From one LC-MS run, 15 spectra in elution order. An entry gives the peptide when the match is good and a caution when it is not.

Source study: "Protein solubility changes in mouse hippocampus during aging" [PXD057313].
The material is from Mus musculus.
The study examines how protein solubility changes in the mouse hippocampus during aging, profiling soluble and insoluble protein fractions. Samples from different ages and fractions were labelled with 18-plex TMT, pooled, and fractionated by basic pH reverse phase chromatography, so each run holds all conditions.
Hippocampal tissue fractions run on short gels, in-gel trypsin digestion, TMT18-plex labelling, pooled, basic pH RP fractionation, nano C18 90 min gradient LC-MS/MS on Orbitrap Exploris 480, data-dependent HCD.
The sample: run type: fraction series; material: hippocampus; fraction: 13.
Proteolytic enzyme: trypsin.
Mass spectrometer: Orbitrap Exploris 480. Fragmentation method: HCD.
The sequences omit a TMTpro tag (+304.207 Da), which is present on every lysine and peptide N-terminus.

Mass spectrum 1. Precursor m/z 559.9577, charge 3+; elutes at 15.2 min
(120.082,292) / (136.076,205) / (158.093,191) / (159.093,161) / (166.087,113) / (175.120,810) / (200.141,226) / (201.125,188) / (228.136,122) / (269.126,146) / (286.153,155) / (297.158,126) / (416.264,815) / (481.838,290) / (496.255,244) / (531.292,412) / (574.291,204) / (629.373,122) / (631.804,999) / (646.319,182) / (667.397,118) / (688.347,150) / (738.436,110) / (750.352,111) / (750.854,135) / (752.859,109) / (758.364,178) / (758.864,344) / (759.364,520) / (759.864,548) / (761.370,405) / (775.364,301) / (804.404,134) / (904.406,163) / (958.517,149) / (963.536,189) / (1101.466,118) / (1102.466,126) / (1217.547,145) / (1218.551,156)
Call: RGQQEEDDLQR, 0.99
Stretches of unproven order: G2-Q4
Ion assignments:
631.80,b8++
416.26,y3
175.12,y1
531.29,y4
775.36,y6
574.29,b7++
158.09,y1-NH3
646.32,y5
904.41,y7
1218.55,y10 isotope
286.15,y2-NH3
688.35,b9++
1217.55,y10
629.37,b3-NH3

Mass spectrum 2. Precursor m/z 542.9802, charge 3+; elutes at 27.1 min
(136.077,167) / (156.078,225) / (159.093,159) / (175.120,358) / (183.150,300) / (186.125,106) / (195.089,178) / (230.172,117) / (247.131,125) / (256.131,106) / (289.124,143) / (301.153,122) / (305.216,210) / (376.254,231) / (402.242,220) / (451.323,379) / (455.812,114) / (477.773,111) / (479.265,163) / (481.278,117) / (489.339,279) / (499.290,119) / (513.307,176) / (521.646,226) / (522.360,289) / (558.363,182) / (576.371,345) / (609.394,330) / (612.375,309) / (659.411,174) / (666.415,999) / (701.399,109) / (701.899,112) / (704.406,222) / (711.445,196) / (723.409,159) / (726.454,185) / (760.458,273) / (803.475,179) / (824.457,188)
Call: ALSM(ox)THGSAK, 0.99
Stretches of unproven order: none
Ion assignments:
666.42,y4
451.32,y1
576.37,b3
609.39,y3
522.36,y2
489.34,b2
760.46,b5-CH4SO
376.25,b1
521.65,p-CH4SO+++
402.24,y5++
305.22,intact tag
824.46,b5
558.36,b3-H2O
803.48,y5
195.09,HG internal
659.41,b4-CH4SO
723.41,b4

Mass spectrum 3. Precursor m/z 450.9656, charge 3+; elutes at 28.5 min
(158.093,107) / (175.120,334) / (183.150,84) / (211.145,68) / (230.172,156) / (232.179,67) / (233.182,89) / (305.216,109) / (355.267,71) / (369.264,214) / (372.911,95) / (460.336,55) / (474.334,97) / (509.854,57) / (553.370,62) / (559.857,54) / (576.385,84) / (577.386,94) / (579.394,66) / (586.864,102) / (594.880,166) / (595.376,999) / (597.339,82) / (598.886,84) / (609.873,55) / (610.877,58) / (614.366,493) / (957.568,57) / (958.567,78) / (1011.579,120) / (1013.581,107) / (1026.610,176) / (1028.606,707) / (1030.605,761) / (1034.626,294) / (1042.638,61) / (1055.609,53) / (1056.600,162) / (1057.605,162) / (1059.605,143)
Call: KPIASAR, 0.98
Stretches of unproven order: P2-I3
Ion assignments:
614.37,y6
175.12,y1
369.26,b1++
305.22,intact tag
158.09,y1-NH3
474.33,b3++
597.34,y6-NH3
553.37,b5++
509.85,b4++

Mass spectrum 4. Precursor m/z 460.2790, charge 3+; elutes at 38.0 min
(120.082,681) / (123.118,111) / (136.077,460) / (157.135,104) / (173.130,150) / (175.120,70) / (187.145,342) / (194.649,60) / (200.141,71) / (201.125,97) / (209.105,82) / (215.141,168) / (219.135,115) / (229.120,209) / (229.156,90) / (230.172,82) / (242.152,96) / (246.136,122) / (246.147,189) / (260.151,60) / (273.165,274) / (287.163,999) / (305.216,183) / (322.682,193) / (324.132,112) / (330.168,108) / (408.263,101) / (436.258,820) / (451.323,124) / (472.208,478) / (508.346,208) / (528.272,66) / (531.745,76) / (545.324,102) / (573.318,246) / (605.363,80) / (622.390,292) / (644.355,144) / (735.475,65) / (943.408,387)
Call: MHAINGK, 0.98
Stretches of unproven order: none
Ion assignments:
287.16,b2++
436.26,b1
622.39,y3
573.32,b2
508.35,y2
322.68,b3++
305.22,intact tag
644.36,b3
451.32,y1
545.32,a2
408.26,a1
209.11,HA internal
605.36,y3-NH3
735.48,y4

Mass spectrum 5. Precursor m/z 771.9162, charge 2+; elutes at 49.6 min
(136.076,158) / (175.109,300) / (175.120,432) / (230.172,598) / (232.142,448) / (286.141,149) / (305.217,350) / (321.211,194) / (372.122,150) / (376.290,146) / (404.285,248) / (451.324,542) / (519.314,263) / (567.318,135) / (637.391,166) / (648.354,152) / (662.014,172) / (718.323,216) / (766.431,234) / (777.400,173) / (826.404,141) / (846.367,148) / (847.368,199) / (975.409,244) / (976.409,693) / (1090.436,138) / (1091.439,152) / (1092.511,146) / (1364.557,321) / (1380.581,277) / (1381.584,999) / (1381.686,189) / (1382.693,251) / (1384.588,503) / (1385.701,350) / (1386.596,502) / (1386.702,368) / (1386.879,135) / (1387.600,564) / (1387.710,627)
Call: VDEEEGEK, 0.99
Stretches of unproven order: G6-E7
Ion assignments:
451.32,y1
305.22,intact tag
519.31,b2
404.29,b1
766.43,y4
777.40,b4
637.39,y3
648.35,b3
376.29,a1
1092.51,b7

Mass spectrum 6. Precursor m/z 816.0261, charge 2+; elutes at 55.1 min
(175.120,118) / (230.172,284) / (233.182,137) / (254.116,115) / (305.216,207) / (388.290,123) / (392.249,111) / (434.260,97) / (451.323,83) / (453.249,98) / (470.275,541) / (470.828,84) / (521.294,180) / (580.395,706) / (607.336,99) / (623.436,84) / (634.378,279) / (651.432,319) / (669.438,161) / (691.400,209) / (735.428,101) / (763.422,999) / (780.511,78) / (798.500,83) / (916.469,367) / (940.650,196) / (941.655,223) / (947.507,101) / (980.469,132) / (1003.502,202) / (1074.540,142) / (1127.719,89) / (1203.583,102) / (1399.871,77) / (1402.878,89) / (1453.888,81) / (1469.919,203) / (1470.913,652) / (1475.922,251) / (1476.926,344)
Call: SLADGKK, 0.85
Stretches of unproven order: L2-D4, G5-K6
Ion assignments:
941.66,y3 isotope
691.40,b4
305.22,intact tag
940.65,y3
392.25,b1
451.32,y1

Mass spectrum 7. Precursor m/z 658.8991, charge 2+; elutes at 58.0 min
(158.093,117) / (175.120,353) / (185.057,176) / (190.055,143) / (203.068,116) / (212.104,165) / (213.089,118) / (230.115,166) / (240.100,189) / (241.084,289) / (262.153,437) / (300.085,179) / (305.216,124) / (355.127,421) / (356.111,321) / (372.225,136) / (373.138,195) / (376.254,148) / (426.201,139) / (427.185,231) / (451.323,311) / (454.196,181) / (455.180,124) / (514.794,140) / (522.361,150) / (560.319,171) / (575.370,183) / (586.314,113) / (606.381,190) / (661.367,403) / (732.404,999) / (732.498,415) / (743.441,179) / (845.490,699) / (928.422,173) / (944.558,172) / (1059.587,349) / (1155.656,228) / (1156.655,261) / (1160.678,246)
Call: AFAGNTK, 0.55
Ion assignments:
451.32,y1
376.25,b1
305.22,intact tag

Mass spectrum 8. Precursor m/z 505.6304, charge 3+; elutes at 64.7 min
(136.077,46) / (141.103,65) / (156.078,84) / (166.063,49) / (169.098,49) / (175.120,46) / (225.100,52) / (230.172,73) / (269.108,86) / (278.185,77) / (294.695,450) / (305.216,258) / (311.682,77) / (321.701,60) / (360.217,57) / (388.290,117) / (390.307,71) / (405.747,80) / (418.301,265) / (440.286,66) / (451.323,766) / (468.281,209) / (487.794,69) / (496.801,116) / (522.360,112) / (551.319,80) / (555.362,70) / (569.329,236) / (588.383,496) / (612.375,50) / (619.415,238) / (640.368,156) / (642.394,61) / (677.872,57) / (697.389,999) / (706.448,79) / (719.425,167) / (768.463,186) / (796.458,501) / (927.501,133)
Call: YTAGVMHK, 0.99
Stretches of unproven order: none
Ion assignments:
697.39,b4
451.32,y1
796.46,b5
588.38,y2
294.70,y2++
305.22,intact tag
569.33,b2
468.28,b1
768.46,a5
719.43,y3
640.37,b3
927.50,b6
269.11,MH internal
551.32,b2-H2O
440.29,a1
360.22,y3++
612.38,a3
136.08,imm Y

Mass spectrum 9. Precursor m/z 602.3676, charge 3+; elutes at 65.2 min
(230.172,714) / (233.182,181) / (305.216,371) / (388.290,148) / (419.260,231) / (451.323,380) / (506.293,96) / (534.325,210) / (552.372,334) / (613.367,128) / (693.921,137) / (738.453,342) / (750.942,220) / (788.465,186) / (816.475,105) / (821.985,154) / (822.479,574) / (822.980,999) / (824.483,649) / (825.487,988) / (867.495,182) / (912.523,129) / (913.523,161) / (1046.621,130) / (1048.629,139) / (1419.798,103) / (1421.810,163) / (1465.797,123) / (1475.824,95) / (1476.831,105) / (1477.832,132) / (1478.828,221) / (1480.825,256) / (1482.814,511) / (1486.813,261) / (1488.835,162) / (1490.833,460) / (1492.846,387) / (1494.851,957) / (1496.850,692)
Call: NSKEWTK, 0.99
Stretches of unproven order: none
Ion assignments:
451.32,y1
305.22,intact tag
738.45,y3
552.37,y2
419.26,b1
534.33,b4++
867.50,y4
693.92,y6++
506.29,b2

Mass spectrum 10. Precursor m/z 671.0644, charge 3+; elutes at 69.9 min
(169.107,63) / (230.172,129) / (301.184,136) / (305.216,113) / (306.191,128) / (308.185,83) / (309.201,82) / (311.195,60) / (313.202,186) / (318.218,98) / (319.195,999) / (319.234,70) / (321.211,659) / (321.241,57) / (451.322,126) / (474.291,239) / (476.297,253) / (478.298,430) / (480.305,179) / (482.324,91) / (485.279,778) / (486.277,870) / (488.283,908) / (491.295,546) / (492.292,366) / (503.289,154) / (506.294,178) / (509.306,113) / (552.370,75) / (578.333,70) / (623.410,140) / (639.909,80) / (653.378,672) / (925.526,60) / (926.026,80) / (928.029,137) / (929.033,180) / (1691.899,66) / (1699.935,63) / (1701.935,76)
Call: KDSFSSQATK, 0.90
Stretches of unproven order: K1-F4, S5-Q7
Ion assignments:
623.41,y3
451.32,y1
305.22,intact tag
552.37,y2
578.33,b5-H2O++
925.53,y6

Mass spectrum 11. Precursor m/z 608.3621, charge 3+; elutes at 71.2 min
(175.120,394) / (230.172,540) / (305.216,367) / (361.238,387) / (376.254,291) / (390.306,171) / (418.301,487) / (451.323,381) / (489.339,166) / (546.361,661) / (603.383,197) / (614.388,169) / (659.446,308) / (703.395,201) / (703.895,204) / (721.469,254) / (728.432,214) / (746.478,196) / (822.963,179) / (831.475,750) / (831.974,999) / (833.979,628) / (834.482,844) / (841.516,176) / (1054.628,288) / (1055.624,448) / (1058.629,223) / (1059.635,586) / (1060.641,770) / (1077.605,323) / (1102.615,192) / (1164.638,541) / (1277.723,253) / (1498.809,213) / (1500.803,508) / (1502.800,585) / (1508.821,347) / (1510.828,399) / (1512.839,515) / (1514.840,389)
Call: LQLSGPSDNKR, 0.99
Stretches of unproven order: G5-D8, N9-K10
Ion assignments:
546.36,b2
1164.64,y8
418.30,b1
175.12,y1
361.24,y3++
305.22,intact tag
1077.61,y7
659.45,b3
721.47,y3
1277.72,y9
703.90,y10++ isotope
703.40,y10++
746.48,b4
1102.62,b8
390.31,a1

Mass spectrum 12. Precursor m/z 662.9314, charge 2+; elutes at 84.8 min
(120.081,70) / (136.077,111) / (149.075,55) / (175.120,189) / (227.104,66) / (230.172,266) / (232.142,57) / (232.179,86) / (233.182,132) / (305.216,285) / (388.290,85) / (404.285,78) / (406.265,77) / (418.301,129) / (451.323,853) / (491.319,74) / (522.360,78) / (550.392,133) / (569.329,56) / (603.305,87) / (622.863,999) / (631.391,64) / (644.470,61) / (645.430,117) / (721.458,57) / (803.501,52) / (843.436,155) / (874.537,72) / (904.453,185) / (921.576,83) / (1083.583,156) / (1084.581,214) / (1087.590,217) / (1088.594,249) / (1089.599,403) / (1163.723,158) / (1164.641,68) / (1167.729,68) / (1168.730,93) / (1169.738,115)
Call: VSLAQAK, 0.95
Stretches of unproven order: A4-Q5
Ion assignments:
451.32,y1
305.22,intact tag
921.58,y6
404.29,b1
522.36,y2
491.32,b2
874.54,b6
721.46,y4
803.50,b5

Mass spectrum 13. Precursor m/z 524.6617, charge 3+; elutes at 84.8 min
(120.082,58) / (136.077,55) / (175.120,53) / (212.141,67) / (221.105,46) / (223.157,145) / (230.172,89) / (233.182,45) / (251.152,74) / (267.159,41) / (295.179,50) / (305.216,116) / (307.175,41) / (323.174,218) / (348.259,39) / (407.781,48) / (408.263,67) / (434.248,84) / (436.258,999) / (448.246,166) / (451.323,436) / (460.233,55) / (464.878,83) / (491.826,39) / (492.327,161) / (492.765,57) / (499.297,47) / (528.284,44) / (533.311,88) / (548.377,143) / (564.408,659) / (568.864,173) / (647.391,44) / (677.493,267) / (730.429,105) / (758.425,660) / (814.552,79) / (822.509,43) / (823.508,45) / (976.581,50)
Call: MPPQHIIK, 0.99
Stretches of unproven order: P3-Q4
Ion assignments:
436.26,b1
758.43,b4
564.41,y2
451.32,y1
677.49,y3
323.17,PPQ internal
568.86,y7++
448.25,b5++
223.16,HI-CO internal
305.22,intact tag
730.43,a4
533.31,b2
814.55,y4
251.15,HI internal
408.26,a1
460.23,PPQH internal
407.78,y4++

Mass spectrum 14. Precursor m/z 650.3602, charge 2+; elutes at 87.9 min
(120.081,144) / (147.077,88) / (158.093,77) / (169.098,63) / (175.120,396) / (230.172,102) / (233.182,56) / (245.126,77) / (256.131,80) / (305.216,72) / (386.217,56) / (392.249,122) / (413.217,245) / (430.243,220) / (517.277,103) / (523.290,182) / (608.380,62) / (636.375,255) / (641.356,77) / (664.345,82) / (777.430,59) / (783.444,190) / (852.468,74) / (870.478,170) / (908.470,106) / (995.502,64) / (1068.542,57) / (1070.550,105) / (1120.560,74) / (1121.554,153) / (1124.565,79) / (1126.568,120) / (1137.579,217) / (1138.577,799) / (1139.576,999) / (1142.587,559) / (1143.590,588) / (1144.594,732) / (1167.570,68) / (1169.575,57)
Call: SMIFSPASR, 0.99
Stretches of unproven order: P6-S8
Ion assignments:
175.12,y1
636.38,b3
413.22,y4-NH3
430.24,y4
783.44,b4
523.29,b2
870.48,b5
120.08,imm F
392.25,b1
908.47,y8
517.28,y5
664.35,y6
256.13,SPA internal
158.09,y1-NH3
641.36,p-H2O++
245.13,y2-NH3
852.47,b5-H2O
305.22,intact tag
608.38,a3
777.43,y7

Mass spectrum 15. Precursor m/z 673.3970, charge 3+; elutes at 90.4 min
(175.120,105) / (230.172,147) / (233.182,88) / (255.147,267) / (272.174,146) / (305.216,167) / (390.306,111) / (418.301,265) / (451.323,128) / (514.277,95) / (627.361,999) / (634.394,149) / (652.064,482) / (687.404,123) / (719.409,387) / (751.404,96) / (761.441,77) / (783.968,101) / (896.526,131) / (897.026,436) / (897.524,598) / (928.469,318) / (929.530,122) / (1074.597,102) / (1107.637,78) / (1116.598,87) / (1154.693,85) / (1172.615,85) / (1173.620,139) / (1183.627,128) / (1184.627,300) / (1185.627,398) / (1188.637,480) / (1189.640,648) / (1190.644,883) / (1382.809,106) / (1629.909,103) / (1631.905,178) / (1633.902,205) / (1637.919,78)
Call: M(ox)ALDIEIAAYRK, 0.90
Stretches of unproven order: A2-L3, E6-R11
Ion assignments:
652.06,p-CH4SO+++
305.22,intact tag
634.39,y8++
451.32,y1
687.40,b4-CH4SO
929.53,b6-CH4SO
1382.81,y9
783.97,y11++
751.40,b4
1154.69,y7